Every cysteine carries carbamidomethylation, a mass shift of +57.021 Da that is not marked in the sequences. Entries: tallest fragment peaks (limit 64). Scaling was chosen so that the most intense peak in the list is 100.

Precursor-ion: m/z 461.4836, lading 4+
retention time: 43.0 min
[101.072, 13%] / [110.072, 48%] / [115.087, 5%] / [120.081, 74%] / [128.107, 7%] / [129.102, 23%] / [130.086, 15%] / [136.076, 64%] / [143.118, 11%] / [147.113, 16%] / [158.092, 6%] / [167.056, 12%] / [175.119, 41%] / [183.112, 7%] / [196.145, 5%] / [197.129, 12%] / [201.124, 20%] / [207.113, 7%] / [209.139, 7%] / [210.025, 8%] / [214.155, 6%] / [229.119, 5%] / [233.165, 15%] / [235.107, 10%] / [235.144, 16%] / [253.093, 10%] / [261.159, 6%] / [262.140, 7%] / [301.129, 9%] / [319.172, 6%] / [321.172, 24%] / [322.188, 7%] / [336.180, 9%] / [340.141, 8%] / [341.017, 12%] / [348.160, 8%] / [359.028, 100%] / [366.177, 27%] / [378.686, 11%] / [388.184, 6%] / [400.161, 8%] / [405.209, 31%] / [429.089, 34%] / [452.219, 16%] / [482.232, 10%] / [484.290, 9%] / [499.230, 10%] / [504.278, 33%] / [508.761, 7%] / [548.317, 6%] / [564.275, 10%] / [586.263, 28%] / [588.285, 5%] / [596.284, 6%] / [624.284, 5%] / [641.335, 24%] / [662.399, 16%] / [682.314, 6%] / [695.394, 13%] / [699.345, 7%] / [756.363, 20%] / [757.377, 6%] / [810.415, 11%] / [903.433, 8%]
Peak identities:
- 175.12: y(1) +R
- 405.21: y(3) +TE
- 504.28: y(4) +V
- 641.34: y(5) +H
- 321.17: y(5)²⁺
- 756.36: y(6) +D
- 378.69: y(6)²⁺
- 903.43: y(7) +F
- 452.22: y(7)²⁺
- 508.76: y(8)²⁺ +L
- 229.12: b(2) +DI
- 366.18: b(3) +H
- 586.26: b(5) +YG
- 699.35: b(6) +L
- 158.09: y(1)-NH3
- 388.18: y(3)-NH3
- 564.28: y(9)-NH3²⁺
- 201.12: a(2)
- 233.17: int(LF-CO)
- 253.09: int(DH)
- 261.16: int(LF)
- 301.13: int(HY)
- 400.16: int(FDH)
- 499.23: int(FDHV)
- 101.07: imm Q
- 110.07: imm H
- 120.08: imm F
- 136.08: imm Y
ID: DIHYGLQLFDHVTER
How sure: 0.99
Molecular formula: C83H123N23O25
Backbone bonds with an ion: 11 of 14
Taxon: Homo sapiens
Neutral mass: 1841.905 Da
Order not fixed by the main ion series: D1-I2, Y4-G5, T13-E14

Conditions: Sample origin: Homo sapiens. Sample conditions: material: ejaculated spermatozoa. Protein digestion was performed with trypsin. Fragmentation technique: HCD.